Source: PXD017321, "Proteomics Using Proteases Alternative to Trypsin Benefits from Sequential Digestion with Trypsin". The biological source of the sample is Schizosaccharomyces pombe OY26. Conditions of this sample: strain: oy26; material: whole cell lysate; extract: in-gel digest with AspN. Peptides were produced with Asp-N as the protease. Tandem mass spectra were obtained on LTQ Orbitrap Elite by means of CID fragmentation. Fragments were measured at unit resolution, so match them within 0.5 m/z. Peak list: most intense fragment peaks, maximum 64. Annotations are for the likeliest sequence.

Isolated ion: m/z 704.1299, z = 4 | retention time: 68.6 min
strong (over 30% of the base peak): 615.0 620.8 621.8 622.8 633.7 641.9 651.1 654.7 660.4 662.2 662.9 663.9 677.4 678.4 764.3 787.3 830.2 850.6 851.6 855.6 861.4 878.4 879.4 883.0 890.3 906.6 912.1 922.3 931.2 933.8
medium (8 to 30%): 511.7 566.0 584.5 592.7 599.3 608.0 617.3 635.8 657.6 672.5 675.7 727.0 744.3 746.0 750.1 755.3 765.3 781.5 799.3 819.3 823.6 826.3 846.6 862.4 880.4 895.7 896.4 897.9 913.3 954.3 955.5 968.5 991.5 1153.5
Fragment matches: 677.4 = y5, 764.3 = y6 +S, 878.4 = y7 +N, 991.5 = y8 +L, 850.6 = y15(2+), 620.8 = y16(3+) +C(cam), 663.9 = y17(3+) +E, 744.3 = y19(3+) +QI, 787.3 = y20(3+) +E, 954.3 = b9, 662.9 = b12(2+) +C(cam)PL, 727.0 = b13(2+) +K, 755.3 = b14(2+) +G, 855.6 = b16(2+) +VT, 912.1 = b17(2+) +L, 968.5 = b18(2+) +L, 765.3 = y6 isotope, 879.4 = y7 isotope
First choice: PAGTKEQIEC(cam)PLKGVTLLNSPRYNK (99%)
Calculated mass: 2812.4905 Da; Precursor mass error: -0.0 ppm; Matched intensity: 32%; Cleavages seen: 13 of 24; Order not fixed by the main ion series: P1-K5, Q7-I8, P11-L12, V15-T16, P21-K25